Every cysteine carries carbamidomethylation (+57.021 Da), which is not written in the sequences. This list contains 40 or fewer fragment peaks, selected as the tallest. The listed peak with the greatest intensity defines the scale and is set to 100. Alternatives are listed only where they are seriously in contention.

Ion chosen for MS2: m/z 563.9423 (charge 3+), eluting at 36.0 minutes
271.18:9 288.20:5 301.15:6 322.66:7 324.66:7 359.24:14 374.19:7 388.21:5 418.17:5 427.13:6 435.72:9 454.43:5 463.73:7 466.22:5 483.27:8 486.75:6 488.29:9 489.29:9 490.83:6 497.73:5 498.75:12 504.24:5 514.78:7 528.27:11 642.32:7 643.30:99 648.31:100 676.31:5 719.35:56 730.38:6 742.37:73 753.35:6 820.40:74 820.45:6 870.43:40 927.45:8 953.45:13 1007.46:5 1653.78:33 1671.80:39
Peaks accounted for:
* 288.20 = y_2
* 359.24 = y_3
* 488.29 = y_4
* 648.31 = y_5
* 324.66 = y_5^2+
* 719.35 = y_6
* 820.40 = y_7
* 528.27 = b_4
* 643.30 = b_5
* 742.37 = b_6
* 870.43 = b_7
* 435.72 = b_7^2+
* 271.18 = y_2-17
* 466.22 = y_8-17^2+
* 953.45 = b_8-18
Peptide call: LREEDVQTACEALR
Assignment confidence: confident, 99%
Modified residues: only the fixed ones
Calculated monoisotopic mass: 1688.8152 Da
Mass error: -6.0 ppm
Matched intensity: 70%
Protein match: NACHT, LRR and PYD domains-containing protein 5 (NLRP5, Q647I9)
Protein positions: 748-761
Species: Bos taurus

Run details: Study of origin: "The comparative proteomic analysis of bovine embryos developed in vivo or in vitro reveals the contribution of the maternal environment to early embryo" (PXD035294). Organism(s): Bos taurus. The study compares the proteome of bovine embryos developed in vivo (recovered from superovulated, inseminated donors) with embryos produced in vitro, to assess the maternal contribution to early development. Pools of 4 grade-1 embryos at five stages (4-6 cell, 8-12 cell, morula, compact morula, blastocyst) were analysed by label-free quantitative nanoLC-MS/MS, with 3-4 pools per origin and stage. Proteolytic enzyme: trypsin. The mass spectrometer was timsTOF.